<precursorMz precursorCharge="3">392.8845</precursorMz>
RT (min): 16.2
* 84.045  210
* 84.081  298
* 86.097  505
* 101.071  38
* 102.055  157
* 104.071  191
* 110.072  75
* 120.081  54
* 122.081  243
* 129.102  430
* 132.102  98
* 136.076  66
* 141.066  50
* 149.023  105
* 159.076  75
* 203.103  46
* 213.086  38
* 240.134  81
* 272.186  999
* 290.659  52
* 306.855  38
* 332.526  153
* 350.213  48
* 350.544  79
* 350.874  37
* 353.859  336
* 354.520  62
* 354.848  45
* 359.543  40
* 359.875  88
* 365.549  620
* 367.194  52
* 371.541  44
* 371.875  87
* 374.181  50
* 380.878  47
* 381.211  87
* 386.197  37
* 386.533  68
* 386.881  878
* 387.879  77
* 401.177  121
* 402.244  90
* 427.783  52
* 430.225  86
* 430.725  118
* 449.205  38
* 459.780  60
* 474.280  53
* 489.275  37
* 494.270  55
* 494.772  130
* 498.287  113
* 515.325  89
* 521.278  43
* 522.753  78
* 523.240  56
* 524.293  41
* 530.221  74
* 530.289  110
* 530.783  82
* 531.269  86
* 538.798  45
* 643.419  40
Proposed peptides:
1) EEM[Oxidation]KKIRQV	99%
Theoretical neutral mass: 1175.6332 Da
Precursor mass error: -1.3 ppm
Intensity explained: 31%
From protein: CCR4-NOT transcription complex subunit 7 (CNOT7, Q9UIV1)
Protein's organism: Homo sapiens
Residues the ladder does not order: M3-K4, R7-Q8
Fragment assignments:
* 84.045  210 (immonium E-H2O)
* 84.081  298 (immonium K-NH3)
* 86.097  505 (immonium L/I)
* 101.071  38 (immonium Q)
* 102.055  157 (a(1))
* 104.071  191 (?)
* 110.072  75 (?)
* 120.081  54 (?)
* 122.081  243 (?)
* 129.102  430 (?)
* 132.102  98 (?)
* 136.076  66 (?)
* 141.066  50 (?)
* 149.023  105 (?)
* 159.076  75 (?)
* 203.103  46 (?)
* 213.086  38 (?)
* 240.134  81 (?)
* 272.186  999 (?)
* 290.659  52 (?)
* 306.855  38 (y(7)+++)
* 332.526  153 (?)
* 350.213  48 (?)
* 350.544  79 (?)
* 350.874  37 (?)
* 353.859  336 (?)
* 354.520  62 (?)
* 354.848  45 (?)
* 359.543  40 (?)
* 359.875  88 (?)
* 365.549  620 (?)
* 367.194  52 (?)
* 371.541  44 (?)
* 371.875  87 (?)
* 374.181  50 (?)
* 380.878  47 (?)
* 381.211  87 (?)
* 386.197  37 (?)
* 386.533  68 (?)
* 386.881  878 (prec-H2O+++)
* 387.879  77 (?)
* 401.177  121 (?)
* 402.244  90 (y(3))
* 427.783  52 (?)
* 430.225  86 (?)
* 430.725  118 (?)
* 449.205  38 (?)
* 459.780  60 (y(7)++)
* 474.280  53 (?)
* 489.275  37 (?)
* 494.270  55 (?)
* 494.772  130 (?)
* 498.287  113 (?)
* 515.325  89 (y(4))
* 521.278  43 (b(8)-H2O++)
* 522.753  78 (?)
* 523.240  56 (?)
* 524.293  41 (y(8)++)
* 530.221  74 (?)
* 530.289  110 (b(8)++)
* 530.783  82 (?)
* 531.269  86 (?)
* 538.798  45 (?)
* 643.419  40 (y(5))

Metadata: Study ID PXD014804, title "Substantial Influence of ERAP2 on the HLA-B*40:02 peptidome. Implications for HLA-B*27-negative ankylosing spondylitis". The biological material was derived from Homo sapiens. Sample details: strain: HMy2.C1R transfected with HLA-B*40:02; material: B lymphoblastoid cells; extract: HLA class I-bound peptides (W6/32 immunoaffinity, acid elution). Protease digestion: not performed. Spectra were acquired by HCD fragmentation; the instrument was Q Exactive.